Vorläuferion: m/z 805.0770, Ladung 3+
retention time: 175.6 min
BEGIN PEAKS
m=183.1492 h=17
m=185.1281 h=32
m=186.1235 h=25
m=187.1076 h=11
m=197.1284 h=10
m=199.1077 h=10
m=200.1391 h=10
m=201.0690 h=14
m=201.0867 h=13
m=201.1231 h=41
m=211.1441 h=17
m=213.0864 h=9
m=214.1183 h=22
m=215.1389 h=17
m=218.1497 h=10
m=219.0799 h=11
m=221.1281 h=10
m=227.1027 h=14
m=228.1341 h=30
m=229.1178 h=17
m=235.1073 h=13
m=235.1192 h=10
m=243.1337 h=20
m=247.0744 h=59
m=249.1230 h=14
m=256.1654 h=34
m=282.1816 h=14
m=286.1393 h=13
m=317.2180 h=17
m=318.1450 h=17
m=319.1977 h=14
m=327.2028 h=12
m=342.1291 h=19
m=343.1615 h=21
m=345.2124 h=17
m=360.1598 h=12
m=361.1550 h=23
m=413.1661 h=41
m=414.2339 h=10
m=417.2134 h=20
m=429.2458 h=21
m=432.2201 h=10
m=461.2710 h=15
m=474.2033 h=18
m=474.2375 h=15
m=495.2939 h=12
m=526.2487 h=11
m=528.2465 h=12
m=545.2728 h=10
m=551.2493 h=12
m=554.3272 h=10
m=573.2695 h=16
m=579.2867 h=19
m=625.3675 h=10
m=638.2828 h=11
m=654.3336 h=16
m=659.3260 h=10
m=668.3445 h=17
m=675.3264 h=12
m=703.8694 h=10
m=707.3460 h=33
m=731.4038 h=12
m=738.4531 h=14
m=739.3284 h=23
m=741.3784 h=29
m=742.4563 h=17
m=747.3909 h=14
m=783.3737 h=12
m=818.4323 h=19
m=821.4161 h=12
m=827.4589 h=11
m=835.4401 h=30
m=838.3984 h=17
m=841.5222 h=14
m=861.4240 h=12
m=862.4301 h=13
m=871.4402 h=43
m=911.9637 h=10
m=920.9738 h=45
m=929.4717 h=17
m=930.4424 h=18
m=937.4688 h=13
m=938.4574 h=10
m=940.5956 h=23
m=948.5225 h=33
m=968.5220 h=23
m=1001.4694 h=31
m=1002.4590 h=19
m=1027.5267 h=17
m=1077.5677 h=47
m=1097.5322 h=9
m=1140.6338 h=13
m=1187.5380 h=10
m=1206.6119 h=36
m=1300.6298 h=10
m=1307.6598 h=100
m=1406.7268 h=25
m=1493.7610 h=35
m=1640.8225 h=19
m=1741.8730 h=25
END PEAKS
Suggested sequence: MDINVVTFSVTEELKQFQER
Estimated confidence: confident
Mods: none; Elemental formula: C106H169N27O35S; Precursor mass error: +4.0 ppm; Cleavages seen: 16 of 19; Protein's organism: Chlorobaculum tepidum; Order taken from the database: M1-D2, Q18-R20
Interpreted peaks:
219.0799,a2
247.0744,b2
327.2028,int INV
343.1615,int DIN
360.1598,b3
414.2339,int NVVT
432.2201,y3
474.2033,b4
545.2728,a5
573.2695,b5
579.2867,y4
654.3336,y10 2+
703.8694,y11 2+
707.3460,y5
747.3909,y12 2+
835.4401,y6
862.4301,y14-H2O 2+
871.4402,y14 2+
911.9637,y15-H2O 2+
920.9738,y15 2+
948.5225,y7
1027.5267,y17 2+
1077.5677,y8
1206.6119,y9
1307.6598,y10
1406.7268,y11
1493.7610,y12
1640.8225,y13
1741.8730,y14

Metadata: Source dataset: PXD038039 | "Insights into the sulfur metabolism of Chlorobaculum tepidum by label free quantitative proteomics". organism=Chlorobaculum tepidum TLS. Experimental condition: material: whole cell lysate; time: 20 hours post incubation. Proteins were subjected to digestion with trypsin. The technique used to fragment the peptides was HCD.